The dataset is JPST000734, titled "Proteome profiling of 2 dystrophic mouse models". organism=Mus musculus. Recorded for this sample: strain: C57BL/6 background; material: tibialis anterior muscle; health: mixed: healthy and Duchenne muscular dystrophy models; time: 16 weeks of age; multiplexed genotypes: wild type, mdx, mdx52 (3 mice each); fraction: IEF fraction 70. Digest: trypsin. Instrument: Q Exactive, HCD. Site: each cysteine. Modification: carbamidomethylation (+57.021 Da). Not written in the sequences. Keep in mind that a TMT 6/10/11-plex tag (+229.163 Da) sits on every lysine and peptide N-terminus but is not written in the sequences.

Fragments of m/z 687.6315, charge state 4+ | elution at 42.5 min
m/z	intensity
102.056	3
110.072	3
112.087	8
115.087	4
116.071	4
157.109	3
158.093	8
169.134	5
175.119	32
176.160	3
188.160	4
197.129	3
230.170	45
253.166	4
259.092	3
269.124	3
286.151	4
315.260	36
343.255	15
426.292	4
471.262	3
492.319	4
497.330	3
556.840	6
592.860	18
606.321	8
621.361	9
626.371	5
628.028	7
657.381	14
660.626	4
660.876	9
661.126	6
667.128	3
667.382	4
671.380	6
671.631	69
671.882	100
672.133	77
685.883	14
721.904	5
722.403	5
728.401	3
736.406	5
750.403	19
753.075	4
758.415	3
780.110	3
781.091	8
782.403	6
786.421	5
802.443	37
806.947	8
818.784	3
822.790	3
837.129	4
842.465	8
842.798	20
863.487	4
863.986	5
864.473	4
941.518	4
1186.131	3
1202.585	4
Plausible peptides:
1. IM[+15.9949]AEKEEEELLRPVTTTQR (0.90)
Chemical formula: C112[13C]8H205N29[15N]2O39S; Bonds covered: 8 of 18; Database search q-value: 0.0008; Order not fixed by the main ion series: M2-E6, L10-R12, P13-V14, T15-Q18
Labelled peaks:
mz,ion
175.12,y1
606.32,y5
802.44,y7
592.86,y10²⁺
657.38,y11²⁺
721.90,y12²⁺
786.42,y13²⁺
343.26,b1
782.40,b9²⁺
157.11,y1-H2O
158.09,y1-NH3
286.15,y2-NH3
941.52,y8-NH3
471.26,y8-NH3²⁺
426.29,b2-CH4SO
497.33,b3-CH4SO
626.37,b4-CH4SO
315.26,a1
671.63,parent-CH4SO⁴⁺
102.06,imm E
112.09,imm R-NH3
230.17,cleaved tag
671.88,parent-CH4SO⁴⁺ iso1
672.13,parent-CH4SO⁴⁺ iso2
722.40,y12²⁺ iso1